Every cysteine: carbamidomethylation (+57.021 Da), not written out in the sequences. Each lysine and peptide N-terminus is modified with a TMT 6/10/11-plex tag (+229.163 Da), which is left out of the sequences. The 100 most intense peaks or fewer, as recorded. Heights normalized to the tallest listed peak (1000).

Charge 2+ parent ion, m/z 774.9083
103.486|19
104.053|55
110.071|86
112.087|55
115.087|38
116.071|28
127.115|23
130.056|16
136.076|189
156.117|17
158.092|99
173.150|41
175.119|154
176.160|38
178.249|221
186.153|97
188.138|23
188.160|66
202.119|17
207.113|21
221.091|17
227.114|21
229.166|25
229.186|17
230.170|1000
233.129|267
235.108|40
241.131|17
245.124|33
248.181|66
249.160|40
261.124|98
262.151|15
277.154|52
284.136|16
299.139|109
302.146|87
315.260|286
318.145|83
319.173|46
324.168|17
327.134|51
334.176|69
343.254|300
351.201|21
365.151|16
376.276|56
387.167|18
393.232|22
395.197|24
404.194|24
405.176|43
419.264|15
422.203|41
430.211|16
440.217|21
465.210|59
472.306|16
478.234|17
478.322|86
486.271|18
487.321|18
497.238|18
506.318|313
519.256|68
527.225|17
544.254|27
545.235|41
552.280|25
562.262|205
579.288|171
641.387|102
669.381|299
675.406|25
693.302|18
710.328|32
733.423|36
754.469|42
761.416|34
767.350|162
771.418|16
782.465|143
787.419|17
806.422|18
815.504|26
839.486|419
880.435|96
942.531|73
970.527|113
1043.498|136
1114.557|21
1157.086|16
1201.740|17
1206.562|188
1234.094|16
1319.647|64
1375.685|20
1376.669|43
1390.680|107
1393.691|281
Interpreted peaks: y1 +R = 175.12; y2 +S = 262.15; y3 +G = 319.17; y5 +PY = 579.29; y6 +M = 710.33; y7 +G = 767.35; y8 +L = 880.44; y9 +Y = 1043.50; y10 +Y = 1206.56; b1 +L = 343.25; b2 +Y = 506.32; b3 +Y = 669.38; b4 +L = 782.47; b5 +G = 839.49; b6 +M = 970.53; y1-NH3 = 158.09; y2-NH3 = 245.12; y3-NH3 = 302.15; y4-NH3 = 465.21; y5-NH3 = 562.26; y6-NH3 = 693.30; a1 = 315.26; a2 = 478.32; a3 = 641.39; a4 = 754.47; a6 = 942.53; int(YG) = 221.09; int(PY-CO) = 233.13; int(YL-CO) = 249.16; int(PY) = 261.12; int(YL) = 277.15; int(YY-CO) = 299.14; int(PYG) = 318.15; int(YY) = 327.13; int(YLG) = 334.18; int(PYGS) = 405.18; int(YYL) = 440.22; int(YYLG) = 497.24; Imm-M = 104.05; Imm-R-NH3 = 112.09; Imm-Y = 136.08; cleaved tag = 230.17
Plausible peptides:
1) LYYLGMPYGSR, firm
Mods: only the fixed ones | Chemical formula: C70[13C]4H110N15[15N]O18S | Calculated monoisotopic mass: 1547.8009 Da | Error: +0.7 ppm | Bonds covered: 9 of 10 | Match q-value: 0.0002 | From protein: Dipeptidyl peptidase 9 (DPP9, Q86TI2) | Residues: 72-82 | Protein's organism: Homo sapiens | Measured neutral mass: 1547.802 Da

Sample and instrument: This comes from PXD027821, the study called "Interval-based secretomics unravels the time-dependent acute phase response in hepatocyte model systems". Organism of origin: Homo sapiens. Sample conditions: material: secretome (cell culture supernatant). Proteolysis was carried out with trypsin. The instrument in this experiment was Q Exactive.